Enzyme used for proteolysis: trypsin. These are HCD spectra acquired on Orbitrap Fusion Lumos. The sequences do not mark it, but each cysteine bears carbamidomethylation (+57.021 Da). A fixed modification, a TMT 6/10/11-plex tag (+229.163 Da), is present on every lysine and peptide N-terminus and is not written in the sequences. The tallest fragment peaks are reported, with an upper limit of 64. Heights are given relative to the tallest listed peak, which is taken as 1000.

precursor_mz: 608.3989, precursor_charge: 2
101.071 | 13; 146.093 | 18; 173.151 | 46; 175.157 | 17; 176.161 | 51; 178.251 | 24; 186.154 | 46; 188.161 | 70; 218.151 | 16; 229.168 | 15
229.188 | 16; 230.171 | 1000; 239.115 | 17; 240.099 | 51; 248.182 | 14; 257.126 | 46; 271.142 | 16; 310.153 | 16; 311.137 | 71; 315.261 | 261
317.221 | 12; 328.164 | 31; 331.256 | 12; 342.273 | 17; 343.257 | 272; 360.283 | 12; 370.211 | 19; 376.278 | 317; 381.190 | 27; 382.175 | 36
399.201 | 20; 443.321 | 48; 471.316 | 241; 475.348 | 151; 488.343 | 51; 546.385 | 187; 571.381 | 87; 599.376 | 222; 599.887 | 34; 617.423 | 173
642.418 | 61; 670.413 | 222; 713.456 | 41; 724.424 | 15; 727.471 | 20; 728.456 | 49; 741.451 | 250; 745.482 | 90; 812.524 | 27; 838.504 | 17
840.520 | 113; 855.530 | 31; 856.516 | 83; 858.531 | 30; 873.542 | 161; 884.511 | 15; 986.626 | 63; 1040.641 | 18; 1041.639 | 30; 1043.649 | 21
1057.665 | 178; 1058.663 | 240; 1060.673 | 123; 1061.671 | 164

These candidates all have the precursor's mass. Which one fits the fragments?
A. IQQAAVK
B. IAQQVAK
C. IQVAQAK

Best fit: A

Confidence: 99%
Labelled peaks: y1 at 376.278 | y2 at 475.348 | y3 at 546.385 | y4 at 617.423 | y5 at 745.482 | y6 at 873.542 | b1 at 343.257 | b2 at 471.316 | b3 at 599.376 | b4 at 670.413 | b5 at 741.451 | b6 at 840.520 | y5-NH3 at 728.456 | y6-NH3 at 856.516 | b5-NH3 at 724.424 | a1 at 315.261 | a2 at 443.321 | a3 at 571.381 | a4 at 642.418 | a5 at 713.456 | a6 at 812.524 | precursor-NH3++ at 599.887 | internal QQ at 257.126 | internal QAA at 271.142 | internal QQA at 328.164 | internal QAAV at 370.211 | internal QQAA at 399.201 | imm Q at 101.071 | intact tag at 230.171